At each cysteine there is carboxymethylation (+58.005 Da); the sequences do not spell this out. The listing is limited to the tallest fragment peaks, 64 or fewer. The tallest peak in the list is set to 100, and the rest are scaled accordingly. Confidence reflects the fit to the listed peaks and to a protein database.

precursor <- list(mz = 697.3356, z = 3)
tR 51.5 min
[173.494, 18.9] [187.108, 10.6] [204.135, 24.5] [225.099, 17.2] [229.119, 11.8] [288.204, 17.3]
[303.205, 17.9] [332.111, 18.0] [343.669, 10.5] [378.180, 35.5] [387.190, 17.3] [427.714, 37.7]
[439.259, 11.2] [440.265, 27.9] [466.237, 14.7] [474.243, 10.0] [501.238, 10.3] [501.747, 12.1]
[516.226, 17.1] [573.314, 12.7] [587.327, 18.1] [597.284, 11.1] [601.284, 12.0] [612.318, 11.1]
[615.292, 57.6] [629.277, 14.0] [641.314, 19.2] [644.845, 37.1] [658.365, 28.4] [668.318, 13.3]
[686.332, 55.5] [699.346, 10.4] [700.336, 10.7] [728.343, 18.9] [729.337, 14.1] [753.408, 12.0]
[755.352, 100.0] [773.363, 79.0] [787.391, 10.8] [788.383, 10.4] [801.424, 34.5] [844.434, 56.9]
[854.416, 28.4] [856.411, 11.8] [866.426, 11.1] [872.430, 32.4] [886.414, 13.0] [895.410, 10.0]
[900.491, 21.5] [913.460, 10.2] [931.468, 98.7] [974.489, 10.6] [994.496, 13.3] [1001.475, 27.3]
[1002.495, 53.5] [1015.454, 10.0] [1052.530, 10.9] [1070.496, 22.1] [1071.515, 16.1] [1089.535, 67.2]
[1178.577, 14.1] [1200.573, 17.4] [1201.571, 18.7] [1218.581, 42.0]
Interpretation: HSFSGVASVESASGEAFHVGK
Conf.: 0.99
Formula: C91H136N26O31 | Matched intensity: 73% | Bond coverage: 15 of 20 | Precursor neutral mass: 2088.985 Da
Interpreted peaks: 187.11: y2-NH3, 204.14: y2, 225.10: b2, 229.12: int VE, 303.21: y3, 343.67: b7++, 378.18: b8-H2O++, 387.19: int ASVE, 427.71: b9-H2O++, 440.27: y4, 466.24: y9++, 501.24: b10++, 501.75: y10++, 516.23: b5, 587.33: y5, 597.28: b6-H2O, 601.28: y12-NH3++, 615.29: b6, 658.37: y6, 668.32: b7-H2O, 686.33: b7, 755.35: b8-H2O, 773.36: b8, 844.43: y8, 854.42: b9-H2O, 872.43: b9, 913.46: y9-H2O, 931.47: y9, 1001.48: b10, 1002.50: y10, 1070.50: b11-H2O, 1071.52: y11-H2O, 1089.54: y11, 1200.57: y12-H2O, 1201.57: y12-NH3, 1218.58: y12

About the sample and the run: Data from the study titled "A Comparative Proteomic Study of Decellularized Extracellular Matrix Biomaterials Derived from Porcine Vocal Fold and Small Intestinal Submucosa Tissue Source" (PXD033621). Biological source: Sus scrofa. Sample details: material: vocal fold; treatment: decellularized. Proteolysis: trypsin. MS instrument: Orbitrap Fusion.